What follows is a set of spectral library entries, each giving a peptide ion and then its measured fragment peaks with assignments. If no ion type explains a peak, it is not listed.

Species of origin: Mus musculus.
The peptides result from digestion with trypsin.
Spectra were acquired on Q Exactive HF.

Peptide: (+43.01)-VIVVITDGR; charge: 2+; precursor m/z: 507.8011
```
(72.081,0.19) Imm-V
(86.097,1.00) Imm-L/I
(112.087,0.02) Imm-R-17
(115.087,0.36) a1
(143.082,0.45) b1
(171.149,0.10) internal VV-28
(175.119,0.10) y1
(185.165,0.20) internal IV-28
(199.144,0.05) internal VV
(213.160,0.16) internal IV
(215.114,0.05) y2-17
(215.139,0.04) internal IT
(217.081,0.09) internal TD
(228.171,0.05) a2
(232.140,0.74) y2
(256.165,0.85) b2
(312.229,0.04) internal IVV
(330.142,0.04) y3-17
(347.167,0.09) y3
(355.234,0.33) b3
(431.189,0.06) y4-17
(448.215,0.23) y4
(454.303,0.04) b4
(561.299,0.58) y5
(660.367,0.71) y6
(759.437,0.49) y7
(872.526,0.08) y8
```
Probability correct: 0.90

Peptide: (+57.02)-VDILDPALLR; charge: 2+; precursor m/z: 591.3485
```
(86.097,0.19) Imm-L/I
(129.102,0.59) a1
(157.097,0.04) b1
(169.098,0.03) internal PA
(175.119,0.13) y1
(244.130,0.11) a2
(272.124,0.39) b2
(282.181,0.04) internal PAL
(326.173,0.03) internal LDP
(385.209,0.04) b3
(552.351,0.04) y5-17
(569.377,1.00) y5
(684.405,0.07) y6
(797.490,0.09) y7
(910.574,0.09) y8
(1025.599,0.06) y9
```
Probability correct: 0.85

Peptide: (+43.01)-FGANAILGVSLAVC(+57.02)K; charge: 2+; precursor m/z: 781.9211
```
(120.081,0.21) Imm-F
(163.087,0.13) a1
(186.087,0.07) internal AN
(191.081,0.09) b1
(243.108,0.08) internal GAN
(248.103,0.34) b2
(272.160,0.05) internal SLA
(299.171,0.05) internal NAI
(307.143,0.39) y2
(314.146,0.10) internal GANA
(319.140,0.14) b3
(406.212,0.19) y3
(433.181,0.19) b4
(477.249,0.19) y4
(487.193,0.12) b5-17
(504.220,1.00) b5
(590.331,0.06) y5
(617.304,0.10) b6
(677.366,0.24) y6
(776.428,0.07) y7
(833.456,0.39) y8
(946.538,0.42) y9
(1059.627,0.08) y10
```
Probability correct: 0.90